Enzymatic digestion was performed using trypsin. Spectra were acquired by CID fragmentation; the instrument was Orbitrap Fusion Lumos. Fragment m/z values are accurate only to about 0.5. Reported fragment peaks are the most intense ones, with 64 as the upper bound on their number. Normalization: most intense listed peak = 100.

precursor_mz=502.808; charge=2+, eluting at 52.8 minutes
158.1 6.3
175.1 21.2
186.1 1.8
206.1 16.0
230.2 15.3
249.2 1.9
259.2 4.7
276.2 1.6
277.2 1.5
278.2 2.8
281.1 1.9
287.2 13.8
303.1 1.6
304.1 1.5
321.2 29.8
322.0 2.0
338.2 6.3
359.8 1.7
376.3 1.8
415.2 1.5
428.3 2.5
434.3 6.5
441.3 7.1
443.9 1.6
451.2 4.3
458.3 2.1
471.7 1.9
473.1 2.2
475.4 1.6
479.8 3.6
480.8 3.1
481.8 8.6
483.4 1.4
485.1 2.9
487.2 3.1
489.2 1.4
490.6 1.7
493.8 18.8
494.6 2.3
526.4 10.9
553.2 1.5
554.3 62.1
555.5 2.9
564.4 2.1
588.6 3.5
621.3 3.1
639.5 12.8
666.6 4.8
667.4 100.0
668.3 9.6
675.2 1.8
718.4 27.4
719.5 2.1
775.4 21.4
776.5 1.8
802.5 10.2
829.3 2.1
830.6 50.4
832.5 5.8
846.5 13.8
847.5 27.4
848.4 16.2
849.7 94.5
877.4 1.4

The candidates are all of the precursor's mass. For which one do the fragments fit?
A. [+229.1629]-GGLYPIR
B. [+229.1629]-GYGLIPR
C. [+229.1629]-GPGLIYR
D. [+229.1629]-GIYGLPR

[+229.1629]-GPGLIYR (C).

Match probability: 0.99
Labelled peaks: 158.1 -> y1-NH3, 175.1 -> y1, 259.2 -> a1, 287.2 -> b1, 321.2 -> y2-NH3, 338.2 -> y2, 434.3 -> y3-NH3, 441.3 -> b3, 451.2 -> y3, 493.8 -> parent-H2O 2+, 526.4 -> a4, 554.3 -> b4, 555.5 -> b4 13C, 564.4 -> y4, 621.3 -> y5, 639.5 -> a5, 667.4 -> b5, 668.3 -> b5 13C, 718.4 -> y6, 719.5 -> y6 13C, 802.5 -> a6, 830.6 -> b6